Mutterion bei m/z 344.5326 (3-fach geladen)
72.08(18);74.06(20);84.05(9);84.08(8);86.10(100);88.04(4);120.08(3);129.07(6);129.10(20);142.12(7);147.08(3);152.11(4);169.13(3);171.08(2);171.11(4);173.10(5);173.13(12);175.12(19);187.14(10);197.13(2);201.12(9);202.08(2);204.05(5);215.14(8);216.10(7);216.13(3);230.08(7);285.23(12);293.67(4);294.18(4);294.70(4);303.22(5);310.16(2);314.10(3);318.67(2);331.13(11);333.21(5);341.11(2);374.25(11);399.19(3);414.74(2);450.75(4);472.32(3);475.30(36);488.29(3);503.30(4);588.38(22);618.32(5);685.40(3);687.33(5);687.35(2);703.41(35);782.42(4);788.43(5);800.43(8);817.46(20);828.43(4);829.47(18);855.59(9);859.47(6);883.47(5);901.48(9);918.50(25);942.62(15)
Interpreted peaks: 175.12 y(1), 303.22 y(2), 374.25 y(3), 475.30 y(4), 588.38 y(5), 294.70 y(5)++, 703.41 y(6), 817.46 y(7), 918.50 y(8), 215.14 b(2), 685.40 y(6)-H2O, 800.43 y(7)-NH3, 901.48 y(8)-NH3, 450.75 y(8)-H2O++, 197.13 b(2)-H2O, 187.14 a(2), 202.08 int ND-CO, 216.10 int TN, 230.08 int ND, 331.13 int TND, 74.06 imm T, 84.08 imm K-NH3, 86.10 imm L/I, 88.04 imm D
Suggested sequence: LTNDLTAKR
Confidence: very strong, 99%
Modifications: none
Elemental formula: C43H78N14O15
Theoretical neutral mass: 1030.5771 Da
Mass error: -1.1 ppm
Share of listed intensity explained: 62%
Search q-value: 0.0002
Protein match: Scinderin (SCIN, Q9Y6U3)
Residues: 130-138
Measured neutral mass: 1030.576 Da
Order not fixed by the main ion series: none

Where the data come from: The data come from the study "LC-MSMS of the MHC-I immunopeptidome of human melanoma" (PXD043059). Source species: Homo sapiens. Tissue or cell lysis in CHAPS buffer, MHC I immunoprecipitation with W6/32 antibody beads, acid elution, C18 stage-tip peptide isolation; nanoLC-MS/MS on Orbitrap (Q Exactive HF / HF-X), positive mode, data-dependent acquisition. Experimental condition: extract: MHC class I immunoprecipitated peptides. Peptides analyzed as is, no protease digest.